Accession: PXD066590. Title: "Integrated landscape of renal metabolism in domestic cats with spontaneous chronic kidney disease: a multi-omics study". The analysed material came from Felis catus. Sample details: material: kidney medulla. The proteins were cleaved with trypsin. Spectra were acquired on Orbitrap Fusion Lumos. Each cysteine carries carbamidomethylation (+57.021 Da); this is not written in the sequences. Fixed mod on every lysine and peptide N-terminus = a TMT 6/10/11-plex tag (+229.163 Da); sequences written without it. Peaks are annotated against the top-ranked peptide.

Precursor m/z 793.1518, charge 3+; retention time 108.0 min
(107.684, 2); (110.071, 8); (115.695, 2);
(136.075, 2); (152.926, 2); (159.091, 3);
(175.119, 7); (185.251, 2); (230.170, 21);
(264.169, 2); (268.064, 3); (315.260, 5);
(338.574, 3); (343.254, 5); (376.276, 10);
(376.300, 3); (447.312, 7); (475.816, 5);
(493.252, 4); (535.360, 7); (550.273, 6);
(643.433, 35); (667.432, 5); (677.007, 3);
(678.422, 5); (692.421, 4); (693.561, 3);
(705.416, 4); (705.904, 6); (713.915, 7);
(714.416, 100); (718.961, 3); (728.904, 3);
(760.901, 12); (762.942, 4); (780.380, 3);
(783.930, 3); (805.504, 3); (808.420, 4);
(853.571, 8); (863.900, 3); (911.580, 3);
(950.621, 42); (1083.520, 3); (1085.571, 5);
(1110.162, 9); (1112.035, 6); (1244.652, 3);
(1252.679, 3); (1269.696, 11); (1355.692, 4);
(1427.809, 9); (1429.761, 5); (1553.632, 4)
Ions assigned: [(376.276, "y1 +K"), (447.312, "y2 +A"), (643.433, "y4 +PV"), (853.571, "y6 +PI"), (950.621, "y7 +P"), (475.816, "y7^2"), (343.254, "b1 +I"), (535.360, "b6^2"), (714.416, "b9^2 +END"), (762.942, "b10^2 +P"), (705.416, "b9-H2O^2"), (705.904, "b9-NH3^2"), (315.260, "a1"), (230.170, "cleaved tag")]
Peptide candidates: {"IANALKENDPPIPVAK": "90%"}
Modifications: only the fixed ones | Formula: C100[13C]12H188N23[15N]3O29 | Calculated monoisotopic mass: 2376.4349 Da | Precursor mass error: -0.6 ppm | Matched intensity: 60% | Backbone bonds with an ion: 7 of 15 | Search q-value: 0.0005 | Source protein: Protein disulfide-isomerase (PDIA4, A0ABI8A4T8) | Taxon: Felis catus | Precursor neutral mass: 2376.434 Da | Stretches of unproven order: A2-K6, E7-D9, P11-I12, P13-V14